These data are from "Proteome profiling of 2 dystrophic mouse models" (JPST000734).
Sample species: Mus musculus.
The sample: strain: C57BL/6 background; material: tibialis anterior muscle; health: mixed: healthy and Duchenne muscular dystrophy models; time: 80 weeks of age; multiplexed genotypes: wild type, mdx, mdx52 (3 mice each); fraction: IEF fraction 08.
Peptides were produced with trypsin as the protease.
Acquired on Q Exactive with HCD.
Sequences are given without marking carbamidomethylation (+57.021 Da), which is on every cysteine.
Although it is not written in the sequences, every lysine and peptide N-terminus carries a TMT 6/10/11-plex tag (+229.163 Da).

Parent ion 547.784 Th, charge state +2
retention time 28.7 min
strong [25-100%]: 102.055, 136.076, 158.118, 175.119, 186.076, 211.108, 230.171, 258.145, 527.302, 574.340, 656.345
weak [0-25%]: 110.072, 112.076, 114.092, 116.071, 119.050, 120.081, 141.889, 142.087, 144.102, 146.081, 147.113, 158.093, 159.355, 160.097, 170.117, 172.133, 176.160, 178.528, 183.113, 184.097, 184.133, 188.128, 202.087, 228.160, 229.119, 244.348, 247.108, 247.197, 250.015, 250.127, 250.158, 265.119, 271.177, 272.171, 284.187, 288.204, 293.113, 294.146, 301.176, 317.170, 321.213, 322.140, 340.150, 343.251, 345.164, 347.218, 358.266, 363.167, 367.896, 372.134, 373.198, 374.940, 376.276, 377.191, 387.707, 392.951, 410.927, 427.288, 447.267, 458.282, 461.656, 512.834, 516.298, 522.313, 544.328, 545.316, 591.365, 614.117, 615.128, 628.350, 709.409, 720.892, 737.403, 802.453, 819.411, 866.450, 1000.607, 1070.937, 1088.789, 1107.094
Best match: unassigned
Measured neutral mass: 1093.553 Da